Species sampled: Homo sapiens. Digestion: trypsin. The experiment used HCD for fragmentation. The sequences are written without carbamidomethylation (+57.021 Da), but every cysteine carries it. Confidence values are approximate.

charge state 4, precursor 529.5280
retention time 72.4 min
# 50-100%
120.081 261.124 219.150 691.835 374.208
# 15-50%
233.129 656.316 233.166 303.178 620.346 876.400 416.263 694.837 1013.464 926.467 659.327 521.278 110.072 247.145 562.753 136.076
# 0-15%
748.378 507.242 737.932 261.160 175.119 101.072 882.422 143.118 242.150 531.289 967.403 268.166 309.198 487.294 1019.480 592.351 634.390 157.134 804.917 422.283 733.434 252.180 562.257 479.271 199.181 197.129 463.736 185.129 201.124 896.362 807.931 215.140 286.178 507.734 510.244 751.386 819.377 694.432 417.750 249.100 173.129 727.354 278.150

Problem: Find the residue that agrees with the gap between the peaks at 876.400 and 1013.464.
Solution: With a residue mass of 137.059, histidine (H) matches the gap of 137.064.

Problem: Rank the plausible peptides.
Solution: FVPYLIAGIQHGCQDIGAR - 99%

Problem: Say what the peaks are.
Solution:
| m/z | ion |
|---|---|
| 101.07 | immonium Q |
| 110.07 | immonium H |
| 120.08 | immonium F |
| 136.08 | immonium Y |
| 157.13 | int IA-28 |
| 175.12 | y1 |
| 185.13 | int IA |
| 197.13 | int VP |
| 219.15 | a2 |
| 233.13 | int PY-28 |
| 242.15 | int IQ |
| 247.15 | b2 |
| 261.12 | int PY |
| 303.18 | y3 |
| 374.21 | int PYL |
| 416.26 | y4 |
| 487.29 | int PYLI |
| 531.29 | y5 |
| 562.26 | y10-18^2 |
| 562.75 | y10-17^2 |
| 592.35 | a5 |
| 620.35 | b5 |
| 656.32 | y12^2 |
| 691.84 | y13^2 |
| 733.43 | b6 |
| 748.38 | y14^2 |
| 804.92 | y15^2 |
| 819.38 | y7 |
| 876.40 | y8 |
| 926.47 | b17-18^2 |
| 1013.46 | y9 |

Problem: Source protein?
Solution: Inosine-5'-monophosphate dehydrogenase 1 (IMPDH1, P20839), residues 456 to 474.

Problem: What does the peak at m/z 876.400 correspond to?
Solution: At m/z 876.400 the ion is y8, which denotes the last 8 residues (GCQDIGAR), charge 1+.